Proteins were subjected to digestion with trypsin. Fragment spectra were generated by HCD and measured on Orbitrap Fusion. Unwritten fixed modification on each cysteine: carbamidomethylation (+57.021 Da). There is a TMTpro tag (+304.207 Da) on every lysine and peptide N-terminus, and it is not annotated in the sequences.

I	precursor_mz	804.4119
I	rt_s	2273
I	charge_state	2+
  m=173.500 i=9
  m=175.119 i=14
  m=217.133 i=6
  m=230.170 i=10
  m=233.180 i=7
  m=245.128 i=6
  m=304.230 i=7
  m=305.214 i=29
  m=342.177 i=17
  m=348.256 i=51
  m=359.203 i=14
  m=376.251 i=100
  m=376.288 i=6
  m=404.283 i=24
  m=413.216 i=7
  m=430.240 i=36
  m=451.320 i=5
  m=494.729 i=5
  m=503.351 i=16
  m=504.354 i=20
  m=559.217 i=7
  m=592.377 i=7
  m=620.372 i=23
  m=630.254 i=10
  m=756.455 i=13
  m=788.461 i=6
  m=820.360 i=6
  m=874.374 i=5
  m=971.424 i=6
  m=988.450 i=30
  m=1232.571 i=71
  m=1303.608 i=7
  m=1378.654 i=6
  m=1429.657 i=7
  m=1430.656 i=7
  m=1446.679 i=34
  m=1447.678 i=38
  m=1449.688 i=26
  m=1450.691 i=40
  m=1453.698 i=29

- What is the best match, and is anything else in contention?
  APFPATCEAPSR
Match confidence: firm, 99%
Other candidates: none

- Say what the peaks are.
  - 376.251: b1
- 1232.571: y11
- 348.256: a1
- 430.240: y4
- 988.450: y9
- 305.214: intact tag
- 620.372: b3
- 342.177: y3-NH3
- 175.119: y1
- 359.203: y3
- 630.254: PATCEA internal
- 559.217: PATCE internal
- 413.216: y4-NH3
- 592.377: a3
- 971.424: y9-NH3
- 820.360: y7
- 788.461: b5
- 217.133: PF-CO internal
- 245.128: PF internal
- 494.729: y9++
- 874.374: y8-NH3